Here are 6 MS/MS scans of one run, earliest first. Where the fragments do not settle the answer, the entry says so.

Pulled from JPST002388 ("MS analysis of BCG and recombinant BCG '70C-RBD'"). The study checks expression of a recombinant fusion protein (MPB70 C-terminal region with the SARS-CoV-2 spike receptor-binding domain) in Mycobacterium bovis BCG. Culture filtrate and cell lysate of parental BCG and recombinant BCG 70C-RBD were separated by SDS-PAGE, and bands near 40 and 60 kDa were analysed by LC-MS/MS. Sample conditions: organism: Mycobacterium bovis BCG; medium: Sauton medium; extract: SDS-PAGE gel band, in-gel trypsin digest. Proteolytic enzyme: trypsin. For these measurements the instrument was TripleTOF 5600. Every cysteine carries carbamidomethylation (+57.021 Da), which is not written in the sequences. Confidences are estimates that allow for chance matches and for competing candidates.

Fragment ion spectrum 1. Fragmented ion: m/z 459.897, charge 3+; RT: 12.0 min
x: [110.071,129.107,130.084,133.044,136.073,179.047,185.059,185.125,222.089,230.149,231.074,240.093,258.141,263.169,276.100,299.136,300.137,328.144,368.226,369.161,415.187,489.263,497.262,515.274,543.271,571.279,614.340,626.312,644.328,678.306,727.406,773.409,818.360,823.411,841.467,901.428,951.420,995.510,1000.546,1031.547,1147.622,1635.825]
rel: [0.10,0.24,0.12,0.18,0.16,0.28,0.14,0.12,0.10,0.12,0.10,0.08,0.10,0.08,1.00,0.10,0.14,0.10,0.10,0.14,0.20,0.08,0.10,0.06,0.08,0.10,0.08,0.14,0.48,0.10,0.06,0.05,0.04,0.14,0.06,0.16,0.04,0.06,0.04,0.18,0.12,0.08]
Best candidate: not identified

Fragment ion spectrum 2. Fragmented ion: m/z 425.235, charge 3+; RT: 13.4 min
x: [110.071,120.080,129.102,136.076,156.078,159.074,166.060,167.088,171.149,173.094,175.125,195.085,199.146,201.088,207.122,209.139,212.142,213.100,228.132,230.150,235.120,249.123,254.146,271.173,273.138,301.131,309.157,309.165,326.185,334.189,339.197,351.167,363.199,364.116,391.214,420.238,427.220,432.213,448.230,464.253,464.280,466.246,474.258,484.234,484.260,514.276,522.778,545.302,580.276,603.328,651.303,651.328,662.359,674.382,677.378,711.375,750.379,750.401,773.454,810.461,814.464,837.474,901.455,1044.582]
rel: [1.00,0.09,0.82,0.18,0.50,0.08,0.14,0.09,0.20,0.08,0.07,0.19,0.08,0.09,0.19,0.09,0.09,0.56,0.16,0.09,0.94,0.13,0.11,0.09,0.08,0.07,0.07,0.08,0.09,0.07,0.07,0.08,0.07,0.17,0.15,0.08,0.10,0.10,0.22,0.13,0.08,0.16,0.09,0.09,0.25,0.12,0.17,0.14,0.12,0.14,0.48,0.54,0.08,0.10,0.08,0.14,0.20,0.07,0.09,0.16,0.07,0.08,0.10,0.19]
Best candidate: none found

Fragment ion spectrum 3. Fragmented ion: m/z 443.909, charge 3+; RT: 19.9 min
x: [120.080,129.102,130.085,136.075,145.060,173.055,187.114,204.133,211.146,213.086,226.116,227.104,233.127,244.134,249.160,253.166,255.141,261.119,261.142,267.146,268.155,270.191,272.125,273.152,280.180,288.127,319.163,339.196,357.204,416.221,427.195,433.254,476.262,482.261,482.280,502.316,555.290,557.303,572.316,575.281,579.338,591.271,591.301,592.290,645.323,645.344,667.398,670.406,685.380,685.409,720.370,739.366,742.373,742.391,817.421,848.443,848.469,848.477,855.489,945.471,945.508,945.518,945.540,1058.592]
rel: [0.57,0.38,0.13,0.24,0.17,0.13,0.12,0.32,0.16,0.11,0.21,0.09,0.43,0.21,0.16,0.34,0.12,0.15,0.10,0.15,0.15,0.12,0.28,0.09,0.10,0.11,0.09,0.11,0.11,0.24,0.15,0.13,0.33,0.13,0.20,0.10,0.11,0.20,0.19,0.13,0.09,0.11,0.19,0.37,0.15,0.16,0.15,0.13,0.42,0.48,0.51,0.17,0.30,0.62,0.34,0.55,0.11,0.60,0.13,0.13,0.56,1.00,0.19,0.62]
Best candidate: none found

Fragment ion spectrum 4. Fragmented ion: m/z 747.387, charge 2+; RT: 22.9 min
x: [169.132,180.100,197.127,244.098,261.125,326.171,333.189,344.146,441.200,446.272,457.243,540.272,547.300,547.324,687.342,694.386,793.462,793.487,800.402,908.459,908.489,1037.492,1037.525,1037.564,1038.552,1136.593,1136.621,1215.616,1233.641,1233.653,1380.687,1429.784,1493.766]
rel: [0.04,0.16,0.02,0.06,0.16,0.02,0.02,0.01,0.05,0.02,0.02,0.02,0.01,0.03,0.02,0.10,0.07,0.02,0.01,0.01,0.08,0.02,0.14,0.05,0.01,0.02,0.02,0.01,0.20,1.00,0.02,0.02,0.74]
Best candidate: unidentified

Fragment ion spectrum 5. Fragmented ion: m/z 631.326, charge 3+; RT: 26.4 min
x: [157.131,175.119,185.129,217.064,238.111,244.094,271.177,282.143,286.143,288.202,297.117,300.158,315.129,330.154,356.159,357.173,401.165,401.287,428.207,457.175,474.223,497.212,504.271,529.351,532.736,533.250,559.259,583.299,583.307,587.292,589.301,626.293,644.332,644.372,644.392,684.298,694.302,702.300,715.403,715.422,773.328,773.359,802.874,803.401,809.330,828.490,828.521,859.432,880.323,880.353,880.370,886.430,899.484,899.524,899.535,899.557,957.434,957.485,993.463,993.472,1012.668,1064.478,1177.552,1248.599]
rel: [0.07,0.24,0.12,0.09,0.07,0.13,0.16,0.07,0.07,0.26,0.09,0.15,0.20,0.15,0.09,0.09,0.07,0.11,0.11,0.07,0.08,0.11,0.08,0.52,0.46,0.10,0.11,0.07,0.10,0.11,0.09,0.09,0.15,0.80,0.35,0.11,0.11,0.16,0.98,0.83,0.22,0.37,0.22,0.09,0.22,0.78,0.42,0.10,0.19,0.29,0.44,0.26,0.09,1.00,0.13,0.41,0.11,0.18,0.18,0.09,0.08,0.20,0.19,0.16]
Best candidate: unidentified

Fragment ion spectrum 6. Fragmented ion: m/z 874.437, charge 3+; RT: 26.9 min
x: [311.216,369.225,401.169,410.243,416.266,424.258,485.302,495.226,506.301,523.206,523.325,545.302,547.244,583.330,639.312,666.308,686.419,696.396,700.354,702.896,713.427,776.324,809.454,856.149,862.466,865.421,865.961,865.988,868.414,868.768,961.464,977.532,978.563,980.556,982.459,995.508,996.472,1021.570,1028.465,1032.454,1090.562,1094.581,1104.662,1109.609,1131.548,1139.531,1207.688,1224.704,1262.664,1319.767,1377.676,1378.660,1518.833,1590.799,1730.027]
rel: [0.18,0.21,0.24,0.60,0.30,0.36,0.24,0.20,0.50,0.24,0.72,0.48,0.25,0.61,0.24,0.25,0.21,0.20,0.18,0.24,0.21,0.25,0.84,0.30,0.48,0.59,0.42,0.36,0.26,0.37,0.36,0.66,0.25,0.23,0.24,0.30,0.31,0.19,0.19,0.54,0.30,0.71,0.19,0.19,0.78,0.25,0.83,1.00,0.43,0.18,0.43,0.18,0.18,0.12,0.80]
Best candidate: TEYEVGNPAAVLDGDLDGFLEAGIR (0.90)
Backbone bonds with an ion: 11 of 24
Annotated peaks:
b11 1131.548
y9 977.532
b10 1032.454
y5 545.302
y8 862.466
y12 1262.664
y13 1377.676
precursor-NH3+++ 868.768
b9 961.464
y4 416.266
y10 1090.562
precursor-H2O+++ 868.414
b7-NH3 776.324
b4 523.206
int. LDGD 401.169
y13 13C 1378.660